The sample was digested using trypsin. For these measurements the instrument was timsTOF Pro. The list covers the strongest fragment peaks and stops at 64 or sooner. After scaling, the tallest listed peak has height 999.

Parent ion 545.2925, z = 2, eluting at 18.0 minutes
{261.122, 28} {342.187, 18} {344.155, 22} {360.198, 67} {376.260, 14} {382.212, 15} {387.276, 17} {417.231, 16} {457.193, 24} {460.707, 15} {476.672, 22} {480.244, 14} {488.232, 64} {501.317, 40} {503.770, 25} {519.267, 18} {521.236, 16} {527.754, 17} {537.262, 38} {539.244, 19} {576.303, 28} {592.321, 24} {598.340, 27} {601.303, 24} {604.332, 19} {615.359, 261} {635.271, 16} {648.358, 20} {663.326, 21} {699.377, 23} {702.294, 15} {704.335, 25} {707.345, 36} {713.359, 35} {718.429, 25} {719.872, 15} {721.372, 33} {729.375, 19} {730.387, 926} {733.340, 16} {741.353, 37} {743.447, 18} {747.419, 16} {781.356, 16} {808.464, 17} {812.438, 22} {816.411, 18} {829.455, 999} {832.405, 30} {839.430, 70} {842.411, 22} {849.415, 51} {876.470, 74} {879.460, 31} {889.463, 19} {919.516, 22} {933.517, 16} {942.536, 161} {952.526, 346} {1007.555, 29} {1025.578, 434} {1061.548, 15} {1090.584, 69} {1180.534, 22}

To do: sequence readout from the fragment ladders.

At charge 2+, a precursor m/z of 545.2925 gives a neutral mass of 1088.570 Da.

Here is the y series, read from the C-terminus and starting from water plus a proton (19.018):
y? 387.276: +368.258 = a gap, left open
y? 501.317: +114.041 = N
y? 615.359: +114.042 = N
y? 730.387: +115.028 = D
y? 829.455: +99.068 = V
y? 942.536: +113.081 = L/I
End of the y ladder to MH+: 147.04 = M(+15.99)

Series: b; read from: N-terminus; start: a proton (1.007):
b2 261.122: +260.115 = maybe L/I + M(+15.99), or P + Y; order not shown
b3 360.198: +99.076 = V

These singly charged ions give only part of the sequence: M(+15.99)LVDNN{368.258}. Read L as L or I.

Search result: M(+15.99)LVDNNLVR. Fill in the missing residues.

368.258: LVR, 368.254 by calculation
Total: 1088.565 Da calculated, 1088.570 Da from the precursor.

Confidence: confident
Explained peaks: 261.12: b2, 342.19: b3-H2O, 360.20: b3, 387.28: y3, 501.32: y4, 598.34: y5-NH3, 615.36: y5, 713.36: y6-NH3, 730.39: y6, 812.44: y7-NH3, 829.46: y7, 942.54: y8